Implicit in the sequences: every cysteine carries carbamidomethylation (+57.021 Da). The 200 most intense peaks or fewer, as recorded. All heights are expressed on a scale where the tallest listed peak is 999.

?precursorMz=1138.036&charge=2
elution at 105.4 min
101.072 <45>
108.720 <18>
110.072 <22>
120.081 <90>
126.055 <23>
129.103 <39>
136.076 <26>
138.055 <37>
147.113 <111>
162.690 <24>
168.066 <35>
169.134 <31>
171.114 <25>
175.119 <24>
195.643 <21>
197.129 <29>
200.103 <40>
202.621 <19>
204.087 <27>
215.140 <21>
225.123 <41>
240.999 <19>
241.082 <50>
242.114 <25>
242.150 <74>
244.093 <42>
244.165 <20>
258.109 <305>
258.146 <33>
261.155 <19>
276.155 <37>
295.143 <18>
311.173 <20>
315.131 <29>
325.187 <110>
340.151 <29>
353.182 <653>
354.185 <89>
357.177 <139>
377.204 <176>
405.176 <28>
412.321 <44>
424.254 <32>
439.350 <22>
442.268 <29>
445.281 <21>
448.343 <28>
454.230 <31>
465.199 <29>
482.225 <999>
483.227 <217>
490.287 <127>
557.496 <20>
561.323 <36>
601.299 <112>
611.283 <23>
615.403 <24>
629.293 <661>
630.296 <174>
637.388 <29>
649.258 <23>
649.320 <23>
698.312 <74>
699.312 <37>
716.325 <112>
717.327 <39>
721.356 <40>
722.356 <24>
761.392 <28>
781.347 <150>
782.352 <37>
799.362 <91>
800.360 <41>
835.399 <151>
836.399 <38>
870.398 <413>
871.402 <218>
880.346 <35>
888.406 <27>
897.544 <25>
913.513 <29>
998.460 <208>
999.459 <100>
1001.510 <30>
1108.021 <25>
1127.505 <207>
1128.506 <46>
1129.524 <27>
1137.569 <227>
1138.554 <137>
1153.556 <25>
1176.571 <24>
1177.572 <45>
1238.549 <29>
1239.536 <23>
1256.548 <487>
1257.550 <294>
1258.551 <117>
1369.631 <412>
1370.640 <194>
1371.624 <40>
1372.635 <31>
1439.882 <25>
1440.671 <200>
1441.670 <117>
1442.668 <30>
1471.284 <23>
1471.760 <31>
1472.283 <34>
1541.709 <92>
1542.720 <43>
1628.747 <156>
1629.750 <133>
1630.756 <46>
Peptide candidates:
#1 QLQEFSTAIEEYNCALTEK via the M+1 peak | 0.90
Mods: only the fixed ones; Explained intensity: 69%; Cleavages seen: 16 of 18; Neutral mass: 2274.057 Da (M+1 peak); Residues the ladder does not order: Q1-L2, Q3-E4
Identified fragments: 101.072: a1, 120.081: immonium F, 129.103: y1-18, 136.076: immonium Y, 147.113: y1, 197.129: LT-18 internal, 215.140: LT internal, 225.123: b2-17, 242.150: b2, 258.109: QE internal, 258.146: y2-18, 276.155: y2, 353.182: b3-17, 354.185: b3-17 isotope, 377.204: y3, 405.176: QEF internal, 465.199: EFST internal, 482.225: b4-17, 483.227: b4-17 isotope, 490.287: y4, 561.323: y5, 629.293: b5-17, 630.296: b5-17 isotope, 716.325: b6-17, 717.327: b6-17 isotope, 721.356: y6, 722.356: y6 isotope, 835.399: y7, 836.399: y7 isotope, 888.406: y15^2+, 998.460: y8, 999.459: y8 isotope, 1127.505: y9, 1128.506: y9 isotope, 1256.548: y10, 1257.550: y10 isotope, 1258.551: y10 2nd isotope, 1369.631: y11, 1370.640: y11 isotope, 1440.671: y12, 1441.670: y12 isotope, 1442.668: y12 2nd isotope, 1541.709: y13, 1542.720: y13 isotope, 1628.747: y14, 1629.750: y14 isotope, 1630.756: y14 2nd isotope

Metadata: Sample from Homo sapiens. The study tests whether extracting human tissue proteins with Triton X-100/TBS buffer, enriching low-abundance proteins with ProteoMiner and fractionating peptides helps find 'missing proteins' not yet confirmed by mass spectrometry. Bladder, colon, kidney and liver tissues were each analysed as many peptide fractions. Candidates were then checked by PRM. Experimental condition: material: bladder tissue; method: LC-MS/MS, Q Exactive HF. Protein digestion was performed with trypsin. Fragmentation was carried out by HCD.